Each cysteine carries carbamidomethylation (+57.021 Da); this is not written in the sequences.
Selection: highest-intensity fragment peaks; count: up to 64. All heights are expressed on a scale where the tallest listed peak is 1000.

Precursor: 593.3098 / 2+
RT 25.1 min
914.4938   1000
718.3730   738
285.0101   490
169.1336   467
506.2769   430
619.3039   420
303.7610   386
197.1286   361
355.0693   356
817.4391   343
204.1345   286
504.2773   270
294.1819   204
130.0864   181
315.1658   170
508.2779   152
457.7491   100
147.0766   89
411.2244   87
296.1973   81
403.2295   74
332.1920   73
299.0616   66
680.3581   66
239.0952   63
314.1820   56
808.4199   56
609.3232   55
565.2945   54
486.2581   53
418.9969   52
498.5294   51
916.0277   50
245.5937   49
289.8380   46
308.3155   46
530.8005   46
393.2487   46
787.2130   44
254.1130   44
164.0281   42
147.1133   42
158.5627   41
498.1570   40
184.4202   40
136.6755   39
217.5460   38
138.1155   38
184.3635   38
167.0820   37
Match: SSPPVVDTAQGK (99%)
Mods: none
Elemental formula: C50H84N14O19
Calculated monoisotopic mass: 1184.6037 Da
Explained intensity: 71%
Observed mass: 1184.605 Da
Stretches of unproven order: none
Ion assignments:
130.0864: y1-NH3
147.0766: a2
147.1133: y1
169.1336: int(PV-CO)
197.1286: int(PV)
204.1345: y2
254.1130: b3-H2O
294.1819: int(PPV)
296.1973: int(PVV)
314.1820: y3-H2O
315.1658: y3-NH3
332.1920: y3
393.2487: int(PPVV)
403.2295: y4
411.2244: int(PVVD)
457.7491: y9++
504.2773: y5
506.2769: y10++
508.2779: int(PPVVD)
609.3232: int(PPVVDT)
619.3039: y6
718.3730: y7
817.4391: y8
914.4938: y9

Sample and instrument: The sample analysed here came from Equus caballus. Label-free proteomics of horse cheek tooth dental pulp to characterise protein changes with ageing and dental disease. Teeth came from mature adult, old healthy and diseased (apical infection) horses, with old healthy teeth as age-matched controls for disease. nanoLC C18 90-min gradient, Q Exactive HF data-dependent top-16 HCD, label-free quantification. Sample conditions: material: dental pulp of cheek tooth; extract: guanidine hydrochloride extract. Proteolytic enzyme: trypsin. The peptides were measured on Q Exactive HF.